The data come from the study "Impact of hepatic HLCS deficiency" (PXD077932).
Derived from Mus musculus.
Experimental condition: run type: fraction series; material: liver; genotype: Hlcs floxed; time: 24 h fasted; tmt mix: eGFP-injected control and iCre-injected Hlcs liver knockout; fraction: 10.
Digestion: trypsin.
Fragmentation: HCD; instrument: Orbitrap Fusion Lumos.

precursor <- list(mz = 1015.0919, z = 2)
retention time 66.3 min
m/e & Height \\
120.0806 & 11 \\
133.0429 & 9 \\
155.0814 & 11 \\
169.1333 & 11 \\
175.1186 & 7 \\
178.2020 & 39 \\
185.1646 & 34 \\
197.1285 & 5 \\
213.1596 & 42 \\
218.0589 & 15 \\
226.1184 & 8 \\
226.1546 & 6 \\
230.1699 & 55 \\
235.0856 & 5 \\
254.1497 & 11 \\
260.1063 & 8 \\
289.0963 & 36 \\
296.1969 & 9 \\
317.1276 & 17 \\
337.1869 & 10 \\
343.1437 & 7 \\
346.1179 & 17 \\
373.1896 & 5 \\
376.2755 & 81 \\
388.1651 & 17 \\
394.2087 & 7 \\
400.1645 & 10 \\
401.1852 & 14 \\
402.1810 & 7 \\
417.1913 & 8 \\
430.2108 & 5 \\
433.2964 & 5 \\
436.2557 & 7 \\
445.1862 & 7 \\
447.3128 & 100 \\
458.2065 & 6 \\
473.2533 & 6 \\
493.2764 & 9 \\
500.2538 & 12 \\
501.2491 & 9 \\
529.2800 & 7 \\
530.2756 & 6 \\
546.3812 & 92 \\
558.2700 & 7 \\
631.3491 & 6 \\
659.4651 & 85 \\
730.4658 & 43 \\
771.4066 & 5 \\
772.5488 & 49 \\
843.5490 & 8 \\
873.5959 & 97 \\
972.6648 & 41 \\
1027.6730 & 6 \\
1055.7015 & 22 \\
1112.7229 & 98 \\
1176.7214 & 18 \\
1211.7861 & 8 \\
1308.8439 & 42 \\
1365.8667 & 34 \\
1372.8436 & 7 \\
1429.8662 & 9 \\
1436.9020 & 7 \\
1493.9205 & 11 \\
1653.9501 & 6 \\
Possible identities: {"VLVC[Carbamidomethyl]GAGPVGM[Oxidation]VTLLVAK[TMT6plex]": "99%"}
Formula: C88[13C]4H162N21[15N]O24S2
Theoretical neutral mass: 2028.1678 Da
Precursor error: +0.7 ppm
Intensity explained: 82%
Protein: Sorbitol dehydrogenase (Sord, Q64442)
Protein positions: 176-193
Protein's organism: Mus musculus
Stretches of unproven order: V1-L2, V3-G5, P8-V9, G10-M11
Annotation: y1 (376.28) | y2 (447.31) | y3 (546.38) | y4 (659.47) | y5 (772.55) | y6 (873.60) | y7 (972.66) | y9 (1176.72) | y11 (1372.84) | y12 (1429.87) | b2 (213.16) | b5 (529.28) | y8-CH4SO (1055.70) | y9-CH4SO (1112.72) | y10-CH4SO (1211.79) | y11-CH4SO (1308.84) | y12-CH4SO (1365.87) | y13-CH4SO (1436.90) | y14-CH4SO (1493.92) | y15-CH4SO (1653.95) | a2 (185.16) | int(GP) (155.08) | int(PV-CO) (169.13) | int(PV) (197.13) | int(C[Carbamidomethyl]G) (218.06) | int(AGP) (226.12) | int(GPV) (254.15) | int(VC[Carbamidomethyl]) (260.11) | int(C[Carbamidomethyl]GA) (289.10) | int(VC[Carbamidomethyl]G) (317.13) | int(C[Carbamidomethyl]GAG) (346.12) | int(LVC[Carbamidomethyl]) (373.19) | int(VC[Carbamidomethyl]GA) (388.17) | int(PVGM[Oxidation]) (401.19) | int(LVC[Carbamidomethyl]G) (430.21) | int(PVGM[Oxidation]V) (500.25) | Imm-C(cam) (133.04) | whole tag (230.17)